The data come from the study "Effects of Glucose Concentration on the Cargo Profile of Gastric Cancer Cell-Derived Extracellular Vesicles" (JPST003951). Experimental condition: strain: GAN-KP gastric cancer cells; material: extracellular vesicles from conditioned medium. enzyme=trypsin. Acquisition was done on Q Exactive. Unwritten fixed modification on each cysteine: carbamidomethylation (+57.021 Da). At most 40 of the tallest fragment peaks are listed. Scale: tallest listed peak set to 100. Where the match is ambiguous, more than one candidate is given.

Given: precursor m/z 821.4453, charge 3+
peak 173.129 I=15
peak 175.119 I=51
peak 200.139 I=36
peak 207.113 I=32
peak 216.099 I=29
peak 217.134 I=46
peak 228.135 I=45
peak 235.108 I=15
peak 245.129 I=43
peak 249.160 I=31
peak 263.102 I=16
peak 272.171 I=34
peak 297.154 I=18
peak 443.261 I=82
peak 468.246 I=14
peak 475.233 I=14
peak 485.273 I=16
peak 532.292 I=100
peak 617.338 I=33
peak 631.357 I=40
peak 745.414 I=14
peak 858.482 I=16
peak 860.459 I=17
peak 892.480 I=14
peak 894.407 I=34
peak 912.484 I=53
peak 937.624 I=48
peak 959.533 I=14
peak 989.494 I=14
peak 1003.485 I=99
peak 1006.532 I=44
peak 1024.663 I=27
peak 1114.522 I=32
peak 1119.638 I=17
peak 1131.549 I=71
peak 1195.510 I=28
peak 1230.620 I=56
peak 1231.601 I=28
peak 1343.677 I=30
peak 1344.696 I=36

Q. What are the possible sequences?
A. NLKEIFFNILVQGAEEANKER - almost certain

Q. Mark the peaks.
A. 175.119 (y1) | 200.139 (a2) | 228.135 (b2) | 468.246 (b4-NH3) | 485.273 (b4) | 617.338 (y5) | 745.414 (b6) | 892.480 (b7) | 989.494 (b8-NH3) | 1003.485 (y9) | 1006.532 (b8) | 1114.522 (y10-NH3) | 1119.638 (b9) | 1131.549 (y10) | 1230.620 (y11) | 1343.677 (y12)

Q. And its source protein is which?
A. Protein OS-9 (Os9, Q8K2C7), residues 622 to 642.

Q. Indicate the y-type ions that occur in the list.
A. y1, y5, y9, y10, y11 and y12.

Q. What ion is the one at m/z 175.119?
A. The peak at m/z 175.119 comes from y1, that is, the last residue (R), charge 1+.